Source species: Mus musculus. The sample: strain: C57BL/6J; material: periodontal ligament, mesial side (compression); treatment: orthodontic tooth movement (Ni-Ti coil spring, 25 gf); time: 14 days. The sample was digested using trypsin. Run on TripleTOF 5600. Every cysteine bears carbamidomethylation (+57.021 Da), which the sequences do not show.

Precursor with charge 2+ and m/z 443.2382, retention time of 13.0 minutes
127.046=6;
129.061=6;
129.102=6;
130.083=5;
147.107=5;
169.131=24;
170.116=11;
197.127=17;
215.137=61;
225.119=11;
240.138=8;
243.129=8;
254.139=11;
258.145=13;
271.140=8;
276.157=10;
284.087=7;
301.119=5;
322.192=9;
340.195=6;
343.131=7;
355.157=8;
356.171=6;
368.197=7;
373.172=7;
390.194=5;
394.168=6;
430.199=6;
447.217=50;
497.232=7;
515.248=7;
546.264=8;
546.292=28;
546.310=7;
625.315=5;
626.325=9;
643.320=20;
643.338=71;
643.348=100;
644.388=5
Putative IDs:
1. EIPVGNEK (confidence 99%)
Modified residues: none | Molecular formula: C38H64N10O14 | Theoretical neutral mass: 884.4603 Da | Share of listed intensity explained: 57% | Cleavages seen: 5 of 7 | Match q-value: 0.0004 | Protein match: Cathepsin K (Ctsk, P55097) | Protein's organism: Mus musculus
Interpreted peaks:
129.102 y(1)-H2O
169.131 internal PV-CO
197.127 internal PV
215.137 a(2)
225.119 b(2)-H2O
243.129 b(2)
258.145 y(2)-H2O
271.140 internal VGN
276.157 y(2)
373.172 y(3)-NH3
390.194 y(3)
430.199 y(4)-NH3
447.217 y(4)
497.232 internal PVGNE
546.292 y(5)
625.315 y(6)-H2O
626.325 y(6)-NH3
643.338 y(6)